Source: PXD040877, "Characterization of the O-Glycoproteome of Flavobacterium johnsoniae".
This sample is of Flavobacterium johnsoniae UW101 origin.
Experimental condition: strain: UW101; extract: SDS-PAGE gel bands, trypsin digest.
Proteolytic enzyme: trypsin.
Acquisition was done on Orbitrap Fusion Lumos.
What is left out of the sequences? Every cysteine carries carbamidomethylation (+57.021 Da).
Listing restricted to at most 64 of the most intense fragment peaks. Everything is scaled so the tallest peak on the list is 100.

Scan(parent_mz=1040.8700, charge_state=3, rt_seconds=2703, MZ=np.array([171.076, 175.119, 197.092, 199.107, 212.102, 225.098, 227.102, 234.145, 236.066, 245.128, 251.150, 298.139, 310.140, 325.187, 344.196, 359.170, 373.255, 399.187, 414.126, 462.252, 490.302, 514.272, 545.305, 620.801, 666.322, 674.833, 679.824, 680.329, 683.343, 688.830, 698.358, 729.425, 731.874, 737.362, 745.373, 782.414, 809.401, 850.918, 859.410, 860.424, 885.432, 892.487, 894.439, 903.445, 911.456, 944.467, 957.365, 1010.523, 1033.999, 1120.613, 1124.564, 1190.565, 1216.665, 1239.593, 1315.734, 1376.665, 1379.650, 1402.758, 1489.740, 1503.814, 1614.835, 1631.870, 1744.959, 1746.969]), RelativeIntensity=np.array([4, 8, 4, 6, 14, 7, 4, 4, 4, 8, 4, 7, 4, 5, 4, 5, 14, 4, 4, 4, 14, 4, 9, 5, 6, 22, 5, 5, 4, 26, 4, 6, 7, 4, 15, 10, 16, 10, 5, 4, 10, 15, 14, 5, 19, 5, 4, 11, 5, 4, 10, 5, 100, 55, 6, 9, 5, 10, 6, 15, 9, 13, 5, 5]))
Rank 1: [Delta:H(2)C(2)]-ISDRGQVEVNDHLQTSVPNIYAIGDVVR (confidence 80%)
Peak assignments: 175.119 -> y1, 212.102 -> internal PN, 251.150 -> internal HL, 325.187 -> internal PNI, 373.255 -> y3, 545.305 -> y5, 666.322 -> b6-NH3, 679.824 -> b12-H2O²⁺, 680.329 -> b12-H2O²⁺ iso1, 683.343 -> b6, 688.830 -> b12²⁺, 729.425 -> y7, 745.373 -> b13²⁺, 782.414 -> b7, 809.401 -> b14²⁺, 850.918 -> b15-H2O²⁺, 892.487 -> y8, 894.439 -> b8-NH3, 903.445 -> b16²⁺, 911.456 -> b8, 944.467 -> b17-NH3²⁺, 1010.523 -> b9, 1124.564 -> b10, 1216.665 -> y11, 1239.593 -> b11, 1315.734 -> y12, 1376.665 -> b12, 1402.758 -> y13, 1489.740 -> b13, 1503.814 -> y14, 1614.835 -> y15-NH3, 1631.870 -> y15, 1744.959 -> y16